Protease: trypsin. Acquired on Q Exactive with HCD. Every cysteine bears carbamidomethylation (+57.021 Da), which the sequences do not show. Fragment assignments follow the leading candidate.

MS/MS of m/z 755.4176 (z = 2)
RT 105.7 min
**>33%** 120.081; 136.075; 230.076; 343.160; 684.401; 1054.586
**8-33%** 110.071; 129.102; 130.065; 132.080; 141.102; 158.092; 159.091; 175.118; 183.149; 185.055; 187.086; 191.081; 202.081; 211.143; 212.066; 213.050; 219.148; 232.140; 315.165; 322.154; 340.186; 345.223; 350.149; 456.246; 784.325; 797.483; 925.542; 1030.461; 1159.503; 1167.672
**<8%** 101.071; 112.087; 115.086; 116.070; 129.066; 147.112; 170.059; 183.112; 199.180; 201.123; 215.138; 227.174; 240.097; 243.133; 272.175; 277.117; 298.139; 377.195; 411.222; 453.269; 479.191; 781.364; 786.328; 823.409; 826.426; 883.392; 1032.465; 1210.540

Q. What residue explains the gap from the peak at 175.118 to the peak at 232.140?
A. The gap comes to 57.022. The residue that fits is glycine (G), residue mass 57.021.

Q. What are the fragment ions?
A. y1 = 175.12 | y2 = 232.14 | y3 = 345.22 | y6 = 684.40 | y7 = 797.48 | y8 = 925.54 | y9 = 1054.59 | y10 = 1167.67 | b2 = 230.08 | b3 = 343.16 | b4 = 456.25 | b7 = 826.43 | y1-NH3 = 158.09 | b2-H2O = 212.07 | b2-NH3 = 213.05 | a2 = 202.08 | a3 = 315.17 | LP-CO internal = 183.15 | LI-CO internal = 199.18 | LP internal = 211.14 | IE-CO internal = 215.14 | LI internal = 227.17 | IE internal = 243.13 | PLE internal = 340.19 | LPLE internal = 453.27 | Imm-Q = 101.07 | Imm-R-NH3 = 112.09

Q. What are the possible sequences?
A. DNLIEQLPLEIGR (confidence 99%)
Likely interfering peptide: YWEFVYEDAMR (2+, m/z 754.83): b2 = 350.15 | y3 = 377.20 | b3 = 479.19 | y6 = 784.33 | y7 = 883.39 | y8 = 1030.46 | y9 = 1159.50